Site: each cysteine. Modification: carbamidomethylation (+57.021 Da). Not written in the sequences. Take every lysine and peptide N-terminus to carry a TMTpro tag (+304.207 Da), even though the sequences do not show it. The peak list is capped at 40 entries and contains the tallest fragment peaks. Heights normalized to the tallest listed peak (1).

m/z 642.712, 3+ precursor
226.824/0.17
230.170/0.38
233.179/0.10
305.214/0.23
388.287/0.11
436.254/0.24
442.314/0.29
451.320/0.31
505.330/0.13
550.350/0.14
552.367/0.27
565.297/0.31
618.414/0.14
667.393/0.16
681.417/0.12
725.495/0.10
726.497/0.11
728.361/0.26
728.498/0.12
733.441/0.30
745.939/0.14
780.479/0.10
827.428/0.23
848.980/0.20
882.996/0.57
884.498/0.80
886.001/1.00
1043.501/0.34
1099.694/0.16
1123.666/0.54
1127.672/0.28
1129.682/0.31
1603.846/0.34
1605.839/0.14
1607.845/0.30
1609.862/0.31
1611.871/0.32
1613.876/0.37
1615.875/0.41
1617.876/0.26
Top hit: MEYVTDKK, 99%
Mods: only the fixed ones | Formula: C68[13C]21H147N13[15N]6O24S | Calculated mass: 1925.1114 Da | Matched intensity: 25% | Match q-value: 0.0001 | Protein's organism: Bdellovibrio bacteriovorus | Order not shown by the fragments: T5-D6
Explained peaks:
451.320	y1
442.314	y2^2
1099.694	y4
550.350	y4^2
681.417	y6^2
745.939	y7^2
436.254	b1
565.297	b2
728.361	b3
827.428	b4
1043.501	b6
305.214	cleaved tag

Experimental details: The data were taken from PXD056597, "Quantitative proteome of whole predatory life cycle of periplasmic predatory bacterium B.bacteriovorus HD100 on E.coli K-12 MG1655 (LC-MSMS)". Sampled organism(s): Bdellovibrio bacteriovorus HD100. Sample details: strain: HD100 and K-12 MG1655; material: cell pellet; genotype: wild type; medium: Ca/HEPES buffer. Digestion was done with trypsin. Measurements were performed with Orbitrap Fusion Lumos as the instrument.